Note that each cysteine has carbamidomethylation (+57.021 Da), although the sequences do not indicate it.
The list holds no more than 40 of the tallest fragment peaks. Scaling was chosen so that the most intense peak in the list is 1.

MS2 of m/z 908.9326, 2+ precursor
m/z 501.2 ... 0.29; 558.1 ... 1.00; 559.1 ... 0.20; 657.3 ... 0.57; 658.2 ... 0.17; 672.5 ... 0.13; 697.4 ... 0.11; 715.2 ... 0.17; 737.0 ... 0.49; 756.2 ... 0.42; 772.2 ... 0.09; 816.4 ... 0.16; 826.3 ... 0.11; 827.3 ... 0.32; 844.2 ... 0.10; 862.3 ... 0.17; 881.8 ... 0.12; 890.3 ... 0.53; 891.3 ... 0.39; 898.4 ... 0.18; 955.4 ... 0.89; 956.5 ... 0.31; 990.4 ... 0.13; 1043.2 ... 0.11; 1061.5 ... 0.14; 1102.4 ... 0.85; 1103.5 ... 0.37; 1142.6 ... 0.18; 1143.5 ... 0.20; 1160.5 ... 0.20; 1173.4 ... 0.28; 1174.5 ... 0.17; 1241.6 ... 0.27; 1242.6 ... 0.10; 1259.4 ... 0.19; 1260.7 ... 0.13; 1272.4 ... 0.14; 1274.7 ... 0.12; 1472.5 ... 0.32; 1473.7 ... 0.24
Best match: GESAPTTAFGAAVVGGDN[-17.0265]GR
Confidence: moderate, 70%
Also possible: -
Neutral mass: 1815.851 Da
Ions assigned: y5 = 501.2; y6 = 558.1; y6 isotope = 559.1; y7 = 657.3; y7 isotope = 658.2; b8 = 715.2; y16^2+ = 737.0; y8 = 756.2; y17^2+ = 772.2; y9 = 827.3; b9-18 = 844.2; b9 = 862.3; y10 = 898.4; y11 = 955.4; y11 isotope = 956.5; b11 = 990.4; b12 = 1061.5; y12 = 1102.4; y12 isotope = 1103.5; b13 = 1160.5; y13 = 1173.4; y13 isotope = 1174.5; b14-18 = 1241.6; b14-18 isotope = 1242.6; b14 = 1259.4; y14 = 1274.7; y16 = 1472.5

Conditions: The sample originates from Escherichia coli. Sample conditions: material: cells. The digest was prepared with trypsin. Recorded with CID fragmentation (instrument: LTQ Orbitrap Elite). The fragment scans are low resolution (about ±0.5 m/z).